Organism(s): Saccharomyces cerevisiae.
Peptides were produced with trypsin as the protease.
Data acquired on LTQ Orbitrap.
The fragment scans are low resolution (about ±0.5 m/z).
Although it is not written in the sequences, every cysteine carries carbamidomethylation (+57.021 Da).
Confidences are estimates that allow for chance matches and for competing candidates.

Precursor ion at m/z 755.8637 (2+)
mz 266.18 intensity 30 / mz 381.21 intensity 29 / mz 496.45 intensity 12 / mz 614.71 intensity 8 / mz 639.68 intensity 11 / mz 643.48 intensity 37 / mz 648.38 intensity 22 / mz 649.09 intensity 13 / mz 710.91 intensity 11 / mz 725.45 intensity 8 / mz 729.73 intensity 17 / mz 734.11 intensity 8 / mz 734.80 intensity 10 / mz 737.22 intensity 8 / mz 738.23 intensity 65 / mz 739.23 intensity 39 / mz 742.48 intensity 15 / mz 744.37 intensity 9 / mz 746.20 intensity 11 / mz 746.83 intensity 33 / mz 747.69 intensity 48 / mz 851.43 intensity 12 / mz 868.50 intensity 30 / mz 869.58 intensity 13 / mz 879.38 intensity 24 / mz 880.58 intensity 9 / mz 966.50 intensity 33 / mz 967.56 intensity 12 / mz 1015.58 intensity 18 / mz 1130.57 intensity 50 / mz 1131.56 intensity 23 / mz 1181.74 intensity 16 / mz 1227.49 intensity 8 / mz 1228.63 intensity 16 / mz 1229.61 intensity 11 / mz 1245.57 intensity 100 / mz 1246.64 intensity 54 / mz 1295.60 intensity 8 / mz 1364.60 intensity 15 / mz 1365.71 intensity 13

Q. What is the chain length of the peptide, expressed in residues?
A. 13 residues in total.

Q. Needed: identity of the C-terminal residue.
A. Residue: lysine (K).

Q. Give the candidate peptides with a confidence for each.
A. TNNSQSHVFDDLK[Label:13C(6)] (very high)

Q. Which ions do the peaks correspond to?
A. b11 (1245.57); b11 M+1 (1246.64); b10 (1130.57); y5 (643.48); y8 (966.50); parent-H2O++ (746.83); b8 (868.50); y2 (266.18); y3 (381.21); y7 (879.38); b10 M+1 (1131.56); y11++ (648.38); b9 (1015.58); y10 (1181.74); b11-NH3 (1228.63); y6 (742.48); b8 M+1 (869.58); b8-NH3 (851.43); y8 M+1 (967.56); y4 (496.45); b11-NH3 M+1 (1229.61); y7 M+1 (880.58); b11-H2O (1227.49); y6-NH3 (725.45); y11 (1295.60)